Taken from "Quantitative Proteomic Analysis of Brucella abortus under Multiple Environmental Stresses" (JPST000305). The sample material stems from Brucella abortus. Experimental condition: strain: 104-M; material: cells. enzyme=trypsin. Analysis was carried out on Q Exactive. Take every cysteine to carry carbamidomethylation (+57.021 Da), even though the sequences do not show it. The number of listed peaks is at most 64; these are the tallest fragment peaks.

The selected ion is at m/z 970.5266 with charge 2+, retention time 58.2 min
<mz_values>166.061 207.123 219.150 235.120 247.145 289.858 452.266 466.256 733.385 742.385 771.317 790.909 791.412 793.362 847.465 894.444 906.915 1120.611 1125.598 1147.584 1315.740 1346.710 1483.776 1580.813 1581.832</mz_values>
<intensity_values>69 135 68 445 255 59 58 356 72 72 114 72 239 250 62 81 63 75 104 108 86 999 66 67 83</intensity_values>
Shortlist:
1. VFLPHPEILEAVEPGHR | 0.90
Modifications: none | Molecular formula: C90H138N24O24 | Precursor mass error: +3.6 ppm | Matched intensity: 70% | Backbone bonds with an ion: 7 of 16 | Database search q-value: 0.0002 | Protein's organism: Brucella abortus | Measured neutral mass: 1939.039 Da | Order taken from the database: V1-F2, P6-E7, E10-E13, P14-R17
Matched peaks: 207.123 = internal PH-CO | 219.150 = a(2) | 235.120 = internal PH | 247.145 = b(2) | 466.256 = y(4) | 733.385 = y(13)-H2O^2 | 742.385 = y(13)^2 | 790.909 = y(14)^2 | 847.465 = y(15)^2 | 894.444 = y(8) | 1120.611 = y(10) | 1346.710 = y(12) | 1483.776 = y(13) | 1580.813 = y(14)